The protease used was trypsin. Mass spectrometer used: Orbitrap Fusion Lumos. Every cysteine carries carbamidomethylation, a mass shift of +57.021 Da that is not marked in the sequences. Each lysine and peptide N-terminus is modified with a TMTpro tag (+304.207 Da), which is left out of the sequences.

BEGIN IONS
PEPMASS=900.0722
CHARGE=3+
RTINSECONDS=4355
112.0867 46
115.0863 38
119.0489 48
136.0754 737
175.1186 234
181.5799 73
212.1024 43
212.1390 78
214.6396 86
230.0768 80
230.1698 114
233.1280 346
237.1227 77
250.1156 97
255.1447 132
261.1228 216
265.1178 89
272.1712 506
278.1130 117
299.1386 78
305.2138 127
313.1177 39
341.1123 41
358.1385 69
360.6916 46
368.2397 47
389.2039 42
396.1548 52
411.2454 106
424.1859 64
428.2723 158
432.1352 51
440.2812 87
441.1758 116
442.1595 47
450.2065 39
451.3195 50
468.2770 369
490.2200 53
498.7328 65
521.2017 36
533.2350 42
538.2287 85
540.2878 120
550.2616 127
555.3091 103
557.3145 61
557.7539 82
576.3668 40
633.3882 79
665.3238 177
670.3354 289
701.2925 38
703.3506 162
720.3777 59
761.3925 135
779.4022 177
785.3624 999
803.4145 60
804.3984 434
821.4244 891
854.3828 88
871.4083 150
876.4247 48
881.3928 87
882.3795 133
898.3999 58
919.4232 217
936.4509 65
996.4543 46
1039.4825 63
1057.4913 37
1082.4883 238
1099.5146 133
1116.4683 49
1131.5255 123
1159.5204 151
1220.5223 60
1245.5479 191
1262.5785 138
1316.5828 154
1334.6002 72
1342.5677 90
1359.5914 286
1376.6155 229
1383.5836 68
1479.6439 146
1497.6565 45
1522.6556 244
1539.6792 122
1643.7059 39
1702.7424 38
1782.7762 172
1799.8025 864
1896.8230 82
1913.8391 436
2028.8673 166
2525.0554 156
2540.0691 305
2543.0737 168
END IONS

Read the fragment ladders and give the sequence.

Precursor (3+) at m/z 900.0722: neutral mass 2697.195 Da.

y ladder, read from the C-terminal end, beginning with water plus a proton (19.018):
y1 175.1186: +156.1008 = R
y2 272.1712: +97.0526 = P
y3 428.2723: +156.1011 = R
y4 557.3145: +129.0422 = E
y5 720.3777: +163.0632 = Y
y6 821.4244: +101.0467 = T
y7 936.4509: +115.0265 = D
y8 1099.5146: +163.0637 = Y
y9 1262.5785: +163.0639 = Y
y10 1376.6155: +114.0370 = N
y11 1539.6792: +163.0637 = Y
y12 1702.7424: +163.0632 = Y
y13 1799.8025: +97.0601 = P
y14 1913.8391: +114.0366 = N
y15 2028.8673: +115.0282 = D
Whole peptide (MH+) minus the last y ion: 669.33 = an unresolved gap

Reading from the N-terminal end, the b series starts at a proton (1.007):
b1 468.2770: +467.2697 = Y with the terminal +304.21
b2 555.3091: +87.0321 = S
b3 670.3354: +115.0263 = D
b4 785.3624: +115.0270 = D
b6 996.4543: +211.0919 = maybe N + P; order not shown
b7 1159.5204: +163.0661 = Y

Sequence matched: YSDDNPYYNYYDTYERPR (theoretical mass 2697.194 Da).

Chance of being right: 0.99
Peak identities:
ion	m/z
immonium R-NH3	112.09
immonium Y	136.08
y1	175.12
internal-NP	212.10
y3^2	214.64
internal-DN	230.08
internal-PY-CO	233.13
internal-TY-CO	237.12
y2-NH3	255.14
internal-PY	261.12
internal-TY	265.12
y2	272.17
internal-YN	278.11
intact tag	305.21
y5^2	360.69
y3-NH3	411.25
internal-PYY	424.19
y3	428.27
internal-SDDN	432.14
a1	440.28
internal-YYN	441.18
internal-YYD	442.16
b1	468.28
internal-NPYY	538.23
y4-NH3	540.29
y8^2	550.26
b2	555.31
y4	557.31
b3	670.34
internal-PYYNY	701.29
y5-NH3	703.35
y5	720.38
b4	785.36
y6-H2O	803.41
y6-NH3	804.40
y6	821.42
b5-H2O	881.39
b5-NH3	882.38
y7-NH3	919.42
y7	936.45
b6	996.45
y8-NH3	1082.49
y8	1099.51
a7	1131.53
b7	1159.52
y9-NH3	1245.55
y9	1262.58
y10-NH3	1359.59
y10	1376.62
y11-NH3	1522.66
y11	1539.68
y12	1702.74
y13-NH3	1782.78
y13	1799.80
y14-NH3	1896.82
y14	1913.84
y15	2028.87